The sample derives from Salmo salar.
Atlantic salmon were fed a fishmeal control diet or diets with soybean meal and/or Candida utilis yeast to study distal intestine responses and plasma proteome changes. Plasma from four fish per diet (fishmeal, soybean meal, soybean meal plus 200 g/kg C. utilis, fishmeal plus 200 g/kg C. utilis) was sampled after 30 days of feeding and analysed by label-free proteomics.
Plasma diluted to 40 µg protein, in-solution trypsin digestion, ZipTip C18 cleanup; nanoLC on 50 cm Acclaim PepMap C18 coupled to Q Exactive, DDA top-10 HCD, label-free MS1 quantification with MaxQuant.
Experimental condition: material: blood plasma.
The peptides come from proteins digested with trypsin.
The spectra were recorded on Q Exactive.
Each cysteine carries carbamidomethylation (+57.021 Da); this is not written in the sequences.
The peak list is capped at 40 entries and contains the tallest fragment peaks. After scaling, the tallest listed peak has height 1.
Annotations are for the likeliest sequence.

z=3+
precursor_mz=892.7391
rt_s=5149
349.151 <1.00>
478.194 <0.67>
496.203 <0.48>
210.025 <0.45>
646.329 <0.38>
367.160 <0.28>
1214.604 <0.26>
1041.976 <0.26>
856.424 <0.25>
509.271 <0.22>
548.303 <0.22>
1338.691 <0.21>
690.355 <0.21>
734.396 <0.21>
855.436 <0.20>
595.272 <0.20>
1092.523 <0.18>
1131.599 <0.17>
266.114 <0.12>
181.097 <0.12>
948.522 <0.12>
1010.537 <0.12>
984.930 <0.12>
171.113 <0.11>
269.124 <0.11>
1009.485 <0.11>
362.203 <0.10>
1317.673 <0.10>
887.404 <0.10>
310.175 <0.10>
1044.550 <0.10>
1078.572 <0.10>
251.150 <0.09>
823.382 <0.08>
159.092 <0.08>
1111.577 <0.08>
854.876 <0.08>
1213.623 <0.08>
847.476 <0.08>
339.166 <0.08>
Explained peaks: Imm-W at 159.092, b3 at 266.114, y2 at 310.175, a4 at 339.166, b4-H2O at 349.151, b4 at 367.160, b5-H2O at 478.194, b5 at 496.203, y4 at 509.271, b6 at 595.272, y5 at 646.329, y16 2+ at 984.930, y9 at 1044.550, y10 at 1131.599, y11 at 1317.673
Top candidate: [-17.0265]-QGPTEVLMEM[+15.9949]EDWSGNKVHAQYK
Posterior probability: 0.75
Alternatives: [-17.0265]-QGPTEVLM[+15.9949]EMEDWSGNKVHAQYK, 0.25
Same sequence; the site is what is uncertain.
Neutral mass: 2675.195 Da